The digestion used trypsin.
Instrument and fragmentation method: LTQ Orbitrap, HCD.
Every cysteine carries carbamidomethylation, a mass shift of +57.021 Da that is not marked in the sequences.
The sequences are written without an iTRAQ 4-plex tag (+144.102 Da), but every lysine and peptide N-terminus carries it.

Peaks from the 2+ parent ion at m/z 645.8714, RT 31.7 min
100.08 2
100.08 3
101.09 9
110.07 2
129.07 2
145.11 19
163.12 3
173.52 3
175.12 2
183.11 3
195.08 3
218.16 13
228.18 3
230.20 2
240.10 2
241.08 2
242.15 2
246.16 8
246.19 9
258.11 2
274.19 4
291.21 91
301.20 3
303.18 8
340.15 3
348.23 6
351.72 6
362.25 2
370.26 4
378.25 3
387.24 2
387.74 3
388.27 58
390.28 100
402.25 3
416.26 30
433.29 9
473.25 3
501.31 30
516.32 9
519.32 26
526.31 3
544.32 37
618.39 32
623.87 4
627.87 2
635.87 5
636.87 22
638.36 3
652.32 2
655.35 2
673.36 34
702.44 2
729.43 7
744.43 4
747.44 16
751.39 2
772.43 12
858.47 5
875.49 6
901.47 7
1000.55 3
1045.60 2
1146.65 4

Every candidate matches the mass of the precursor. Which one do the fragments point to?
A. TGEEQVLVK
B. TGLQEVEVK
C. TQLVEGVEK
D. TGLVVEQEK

B, i.e. TGLQEVEVK.

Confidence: 90%
Peaks accounted for: 145.11 [whole tag], 218.16 [a1], 240.10 [QE-18 internal], 242.15 [LQ internal], 246.16 [b1], 258.11 [QE internal], 274.19 [y1-17], 291.21 [y1], 303.18 [b2], 388.27 [a3], 390.28 [y2], 416.26 [b3], 501.31 [y3-18], 516.32 [a4], 519.32 [y3], 526.31 [b4-18], 544.32 [b4], 618.39 [y4], 636.87 [prec-18^2+], 655.35 [b5-18], 673.36 [b5], 729.43 [y5-18], 744.43 [a6], 747.44 [y5], 772.43 [b6], 858.47 [y6-17], 875.49 [y6], 901.47 [b7], 1000.55 [b8], 1045.60 [y8]